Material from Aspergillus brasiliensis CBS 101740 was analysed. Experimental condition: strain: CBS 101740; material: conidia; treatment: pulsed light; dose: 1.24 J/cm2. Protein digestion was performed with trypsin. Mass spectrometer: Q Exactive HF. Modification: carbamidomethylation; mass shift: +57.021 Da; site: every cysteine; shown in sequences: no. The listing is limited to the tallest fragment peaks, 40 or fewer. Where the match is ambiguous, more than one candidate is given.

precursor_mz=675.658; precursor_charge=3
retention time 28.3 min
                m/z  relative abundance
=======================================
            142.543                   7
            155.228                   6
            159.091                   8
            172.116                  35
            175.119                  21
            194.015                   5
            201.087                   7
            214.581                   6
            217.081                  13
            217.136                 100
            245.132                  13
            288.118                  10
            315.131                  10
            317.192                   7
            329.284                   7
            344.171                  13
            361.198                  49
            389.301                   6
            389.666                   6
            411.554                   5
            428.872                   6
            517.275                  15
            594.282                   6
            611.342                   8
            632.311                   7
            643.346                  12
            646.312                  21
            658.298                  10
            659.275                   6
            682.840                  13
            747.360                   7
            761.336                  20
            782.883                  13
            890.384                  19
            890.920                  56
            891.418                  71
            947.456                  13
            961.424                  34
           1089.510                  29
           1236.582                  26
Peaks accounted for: y(1) = 175.12, internal EA = 201.09, internal SE = 217.08, a(2) = 217.14, b(2) = 245.13, internal SEA = 288.12, y(3) = 317.19, y(5) = 517.28, y(16)^3+ = 594.28, y(6) = 646.31, y(12)^2+ = 682.84, y(13)^2+ = 747.36, y(7) = 761.34, y(14)^2+ = 782.88, y(8) = 890.38, y(16)^2+ = 890.92, y(16)^2+ 13C = 891.42, y(17)^2+ = 947.46, y(9) = 961.42, y(10) = 1089.51, y(11) = 1236.58
Possible sequences:
1. MLSEAEKFKAEDEAEAAR	very strong
PTMs: none
Formula: C85H137N23O32S
Explained intensity: 71%
Species: Aspergillus brasiliensis
Measured neutral mass: 2023.952 Da
Residues whose order the peaks leave open: S3-E4, A14-E15